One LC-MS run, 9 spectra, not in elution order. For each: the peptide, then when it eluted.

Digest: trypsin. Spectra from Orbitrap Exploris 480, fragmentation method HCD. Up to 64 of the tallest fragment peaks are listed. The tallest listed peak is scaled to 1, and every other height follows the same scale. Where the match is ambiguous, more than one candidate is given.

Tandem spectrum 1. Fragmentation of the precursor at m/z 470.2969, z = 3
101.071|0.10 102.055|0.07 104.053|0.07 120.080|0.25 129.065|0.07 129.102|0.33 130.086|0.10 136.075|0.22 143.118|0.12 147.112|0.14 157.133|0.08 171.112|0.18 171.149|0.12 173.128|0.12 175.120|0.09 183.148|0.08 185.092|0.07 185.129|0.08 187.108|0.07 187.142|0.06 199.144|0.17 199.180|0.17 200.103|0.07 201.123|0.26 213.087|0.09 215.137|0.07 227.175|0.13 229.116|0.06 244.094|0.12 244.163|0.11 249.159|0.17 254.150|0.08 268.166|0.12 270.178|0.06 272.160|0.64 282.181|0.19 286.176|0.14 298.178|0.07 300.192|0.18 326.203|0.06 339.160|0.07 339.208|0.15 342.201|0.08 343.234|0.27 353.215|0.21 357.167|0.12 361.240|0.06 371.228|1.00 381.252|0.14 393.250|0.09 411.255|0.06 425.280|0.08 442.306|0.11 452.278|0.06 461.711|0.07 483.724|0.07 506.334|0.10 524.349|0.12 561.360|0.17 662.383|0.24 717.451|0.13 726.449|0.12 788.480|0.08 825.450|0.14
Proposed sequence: LPISIPAGVTVTLK (0.99)
Fragment ions:
129.102 y1-H2O
343.234 y3-H2O
561.360 y5
147.112 y1
717.451 y7
524.349 b5
442.306 y4-H2O
506.334 b5-H2O
130.086 y1-NH3
393.250 b4-H2O
183.148 a2
788.480 y8
411.255 b4
361.240 y3
tR = 95.2 min

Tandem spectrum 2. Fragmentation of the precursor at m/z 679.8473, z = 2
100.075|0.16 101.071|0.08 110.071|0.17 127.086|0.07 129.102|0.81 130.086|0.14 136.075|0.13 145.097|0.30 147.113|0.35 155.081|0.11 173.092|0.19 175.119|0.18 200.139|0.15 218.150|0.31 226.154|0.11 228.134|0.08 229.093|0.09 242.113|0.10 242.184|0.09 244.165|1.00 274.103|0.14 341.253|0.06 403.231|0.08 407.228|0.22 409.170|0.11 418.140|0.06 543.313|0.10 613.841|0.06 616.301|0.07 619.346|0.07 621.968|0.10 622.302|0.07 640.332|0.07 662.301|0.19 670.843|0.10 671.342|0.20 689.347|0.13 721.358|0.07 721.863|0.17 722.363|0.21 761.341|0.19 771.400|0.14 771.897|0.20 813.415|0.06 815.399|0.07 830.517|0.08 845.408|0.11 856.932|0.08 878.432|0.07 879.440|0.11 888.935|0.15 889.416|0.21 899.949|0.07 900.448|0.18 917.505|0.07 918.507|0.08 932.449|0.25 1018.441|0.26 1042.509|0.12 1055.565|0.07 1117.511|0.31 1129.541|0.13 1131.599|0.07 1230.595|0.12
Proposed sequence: KLVEQGADDIDR (0.99)
Fragment ions:
1117.511 y10
1018.441 y9
761.341 y7
175.119 y1
1230.595 y11
670.843 precursor-H2O++
242.184 b2
101.071 imm. Q
403.231 y3
341.253 b3
tR = 39.6 min

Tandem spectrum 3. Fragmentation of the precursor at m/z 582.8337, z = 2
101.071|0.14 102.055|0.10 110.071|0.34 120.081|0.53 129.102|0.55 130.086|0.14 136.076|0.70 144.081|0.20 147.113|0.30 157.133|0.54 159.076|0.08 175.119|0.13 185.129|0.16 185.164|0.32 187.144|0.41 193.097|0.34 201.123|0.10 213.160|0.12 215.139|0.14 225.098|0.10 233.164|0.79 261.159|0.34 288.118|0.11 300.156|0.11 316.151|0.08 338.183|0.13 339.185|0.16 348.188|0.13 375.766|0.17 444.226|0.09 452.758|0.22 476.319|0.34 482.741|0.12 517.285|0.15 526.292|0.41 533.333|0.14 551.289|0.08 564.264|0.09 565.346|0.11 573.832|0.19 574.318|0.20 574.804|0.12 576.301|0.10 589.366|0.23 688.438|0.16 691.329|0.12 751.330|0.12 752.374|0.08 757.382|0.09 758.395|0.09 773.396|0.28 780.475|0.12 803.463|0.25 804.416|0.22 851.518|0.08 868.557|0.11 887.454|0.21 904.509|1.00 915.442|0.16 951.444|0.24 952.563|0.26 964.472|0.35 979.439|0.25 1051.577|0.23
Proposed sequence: IFTDVIKNSK (0.99)
Fragment ions:
904.509 y8
233.164 a2
129.102 y1-H2O
120.081 imm. F
526.292 y9++
261.159 b2
147.113 y1
803.463 y7
589.366 y5
1051.577 y9
452.758 y8++
574.318 precursor-NH3++
573.832 precursor-H2O++
688.438 y6
517.285 y9-H2O++
130.086 y1-NH3
348.188 y3
576.301 b5
316.151 int. TDV
tR = 50.2 min

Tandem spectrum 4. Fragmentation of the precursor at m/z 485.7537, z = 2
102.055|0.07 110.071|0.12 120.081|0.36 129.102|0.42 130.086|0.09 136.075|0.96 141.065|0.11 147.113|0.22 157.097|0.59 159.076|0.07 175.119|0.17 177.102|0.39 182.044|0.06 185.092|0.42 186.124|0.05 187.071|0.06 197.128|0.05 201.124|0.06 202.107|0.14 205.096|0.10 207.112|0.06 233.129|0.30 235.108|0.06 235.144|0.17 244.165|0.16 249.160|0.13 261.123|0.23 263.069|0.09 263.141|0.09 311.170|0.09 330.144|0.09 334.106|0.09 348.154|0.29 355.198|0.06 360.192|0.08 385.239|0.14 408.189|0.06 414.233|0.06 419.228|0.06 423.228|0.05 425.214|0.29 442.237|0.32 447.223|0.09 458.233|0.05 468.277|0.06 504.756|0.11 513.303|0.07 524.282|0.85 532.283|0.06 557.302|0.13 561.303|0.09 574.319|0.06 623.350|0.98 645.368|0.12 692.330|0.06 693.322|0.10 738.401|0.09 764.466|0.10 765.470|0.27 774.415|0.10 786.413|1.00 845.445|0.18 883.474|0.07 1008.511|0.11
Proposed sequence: SPYVVSYR (0.99)
Fragment ions:
786.413 y6
623.350 y5
136.075 imm. Y
524.282 y4
157.097 a2
185.092 b2
442.237 y7++
233.129 int. PY-CO
348.154 b3
425.214 y3
261.123 int. PY
175.119 y1
235.144 int. YV-CO
447.223 b4
263.141 int. YV
330.144 b3-H2O
360.192 int. PYV
883.474 y7
408.189 y3-NH3
419.228 a4
Probable co-eluting peptide: ADM(ox)LYAEIDRNK (3+, m/z 485.57): y1 147.113, b2 187.071, b3 334.106, y4 532.283, y5 645.368, y7 845.445, y8 1008.511
tR = 49.0 min

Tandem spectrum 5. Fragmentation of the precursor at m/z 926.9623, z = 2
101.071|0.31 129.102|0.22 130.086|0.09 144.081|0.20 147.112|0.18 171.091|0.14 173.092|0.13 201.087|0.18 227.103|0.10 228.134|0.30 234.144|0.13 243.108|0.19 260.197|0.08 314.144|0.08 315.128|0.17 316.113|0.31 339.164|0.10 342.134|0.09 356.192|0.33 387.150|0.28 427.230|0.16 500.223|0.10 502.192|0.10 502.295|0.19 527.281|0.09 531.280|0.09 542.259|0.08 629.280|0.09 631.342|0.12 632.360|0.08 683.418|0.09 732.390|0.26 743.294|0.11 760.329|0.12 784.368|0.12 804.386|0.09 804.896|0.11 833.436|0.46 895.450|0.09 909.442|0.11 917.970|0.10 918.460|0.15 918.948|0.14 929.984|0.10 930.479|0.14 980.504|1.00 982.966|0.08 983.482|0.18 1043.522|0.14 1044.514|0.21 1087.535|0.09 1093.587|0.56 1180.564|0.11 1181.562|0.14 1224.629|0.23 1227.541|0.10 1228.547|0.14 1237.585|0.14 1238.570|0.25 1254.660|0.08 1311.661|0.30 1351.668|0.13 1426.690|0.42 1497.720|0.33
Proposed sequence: LNQADSMIFTTENQLK (0.99)
Fragment ions:
980.504 y8
1093.587 y9
833.436 y7
1426.690 y12
1497.720 y13
356.192 b3
101.071 imm. Q
228.134 b2
1311.661 y11
732.390 y6
1224.629 y10
129.102 y1-H2O
243.108 int. NQ
502.295 y4
147.112 y1
315.128 int. QAD
427.230 b4
760.329 b7
631.342 y5
339.164 b3-NH3
130.086 y1-NH3
804.386 y14-H2O++
542.259 b5
314.144 int. NQA
260.197 y2
tR = 77.1 min

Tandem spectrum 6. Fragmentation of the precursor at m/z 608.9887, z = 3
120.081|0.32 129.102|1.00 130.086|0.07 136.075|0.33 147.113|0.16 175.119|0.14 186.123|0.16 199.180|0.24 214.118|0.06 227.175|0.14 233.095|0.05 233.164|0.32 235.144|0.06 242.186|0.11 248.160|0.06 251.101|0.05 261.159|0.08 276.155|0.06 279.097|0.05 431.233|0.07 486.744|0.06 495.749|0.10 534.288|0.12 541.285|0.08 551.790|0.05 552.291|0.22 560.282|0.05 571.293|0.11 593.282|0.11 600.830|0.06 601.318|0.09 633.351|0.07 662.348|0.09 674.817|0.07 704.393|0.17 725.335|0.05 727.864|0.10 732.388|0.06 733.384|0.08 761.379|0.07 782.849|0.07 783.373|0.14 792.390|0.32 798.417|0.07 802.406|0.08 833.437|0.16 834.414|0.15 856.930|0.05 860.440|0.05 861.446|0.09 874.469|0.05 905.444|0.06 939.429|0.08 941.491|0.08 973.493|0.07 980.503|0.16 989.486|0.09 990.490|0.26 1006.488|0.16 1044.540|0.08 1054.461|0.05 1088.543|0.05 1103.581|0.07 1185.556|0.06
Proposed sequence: LKEMTNKFEAVTNATK (0.99)
Fragment ions:
129.102 y1-H2O
120.081 imm. F
792.390 y14++
704.393 y7
833.437 y8
147.113 y1
980.503 y9
534.288 y5
571.293 y15+++
242.186 b2
727.864 y13++
662.348 y12++
633.351 y6
130.086 y1-NH3
248.160 y2
tR = 47.1 min

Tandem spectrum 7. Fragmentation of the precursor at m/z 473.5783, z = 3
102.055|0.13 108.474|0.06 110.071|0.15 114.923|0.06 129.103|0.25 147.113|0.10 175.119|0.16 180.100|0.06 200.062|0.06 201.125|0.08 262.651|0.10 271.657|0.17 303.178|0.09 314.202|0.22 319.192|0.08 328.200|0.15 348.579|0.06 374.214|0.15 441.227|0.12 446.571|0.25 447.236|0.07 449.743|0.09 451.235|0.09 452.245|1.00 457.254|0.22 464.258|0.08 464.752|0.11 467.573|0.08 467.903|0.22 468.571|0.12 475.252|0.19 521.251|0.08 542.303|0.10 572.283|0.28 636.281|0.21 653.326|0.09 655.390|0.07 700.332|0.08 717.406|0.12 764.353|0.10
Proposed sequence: RQKELQDM(ox)AQR (0.99)
Fragment ions:
452.245 precursor-CH4SO+++
572.283 y5-CH4SO
467.903 precursor-NH3+++
457.254 y4-CH4SO
636.281 y5
271.657 b4++
175.119 y1
374.214 y3
328.200 b5++
102.055 imm. E
441.227 b7-NH3++
542.303 b4
262.651 b4-H2O++
449.743 b7++
303.178 y2
467.573 precursor-H2O+++
319.192 b5-H2O++
521.251 y4
655.390 b5
tR = 31.7 min

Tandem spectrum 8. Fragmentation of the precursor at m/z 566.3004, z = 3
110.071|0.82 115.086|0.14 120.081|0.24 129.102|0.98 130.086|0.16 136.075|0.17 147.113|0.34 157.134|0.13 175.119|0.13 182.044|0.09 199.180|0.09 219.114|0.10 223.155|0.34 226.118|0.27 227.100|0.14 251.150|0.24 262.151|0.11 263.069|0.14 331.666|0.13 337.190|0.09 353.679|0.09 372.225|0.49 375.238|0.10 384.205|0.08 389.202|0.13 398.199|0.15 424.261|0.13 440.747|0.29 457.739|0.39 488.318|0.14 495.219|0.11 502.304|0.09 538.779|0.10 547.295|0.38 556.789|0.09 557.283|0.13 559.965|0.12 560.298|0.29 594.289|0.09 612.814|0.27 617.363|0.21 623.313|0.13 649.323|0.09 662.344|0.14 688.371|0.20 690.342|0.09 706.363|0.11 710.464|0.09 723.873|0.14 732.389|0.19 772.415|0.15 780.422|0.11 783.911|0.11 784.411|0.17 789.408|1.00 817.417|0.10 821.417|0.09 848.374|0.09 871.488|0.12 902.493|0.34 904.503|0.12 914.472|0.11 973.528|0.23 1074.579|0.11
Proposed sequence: HIEDKTALGDELISR (0.99)
Fragment ions:
789.408 y7
110.071 imm. H
223.155 a2
902.493 y8
560.298 precursor-H2O+++
251.150 b2
973.528 y9
617.363 y5
732.389 y6
398.199 b7++
488.318 y4
723.873 y13++
389.202 b7-H2O++
175.119 y1
623.313 b5
1074.579 y10
495.219 b4
262.151 y2
780.422 y14++
375.238 y3
353.679 b6-H2O++
tR = 53.1 min

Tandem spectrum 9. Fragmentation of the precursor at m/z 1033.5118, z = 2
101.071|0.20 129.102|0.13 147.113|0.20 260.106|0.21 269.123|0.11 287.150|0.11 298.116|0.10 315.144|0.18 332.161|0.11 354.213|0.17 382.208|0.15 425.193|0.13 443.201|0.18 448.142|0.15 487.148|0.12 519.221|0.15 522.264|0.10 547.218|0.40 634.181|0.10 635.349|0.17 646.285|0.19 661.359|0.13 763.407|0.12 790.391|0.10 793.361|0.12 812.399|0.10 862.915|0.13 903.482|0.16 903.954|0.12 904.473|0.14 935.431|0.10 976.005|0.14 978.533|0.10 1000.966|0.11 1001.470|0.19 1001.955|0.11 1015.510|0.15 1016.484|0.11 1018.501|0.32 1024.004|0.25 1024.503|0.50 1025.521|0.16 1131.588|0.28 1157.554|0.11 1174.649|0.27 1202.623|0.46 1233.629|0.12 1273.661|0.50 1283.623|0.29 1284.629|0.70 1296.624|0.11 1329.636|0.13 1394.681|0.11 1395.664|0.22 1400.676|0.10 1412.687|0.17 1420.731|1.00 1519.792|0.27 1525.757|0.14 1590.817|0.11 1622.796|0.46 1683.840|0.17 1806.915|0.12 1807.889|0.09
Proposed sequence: VC(cam)TDAVFAAIDLEKEEGAK (0.99)
Fragment ions:
1420.731 y13
1273.661 y12
1024.503 precursor-H2O++
1202.623 y11
547.218 b5
1018.501 y9
1131.588 y10
1519.792 y14
260.106 b2
147.113 y1
646.285 b6
1001.470 y9-NH3
903.482 y8
519.221 a5
129.102 y1-H2O
661.359 y6
903.954 y17++
1806.915 y17
793.361 b7
1590.817 y15
790.391 y7
935.431 b9
tR = 81.3 min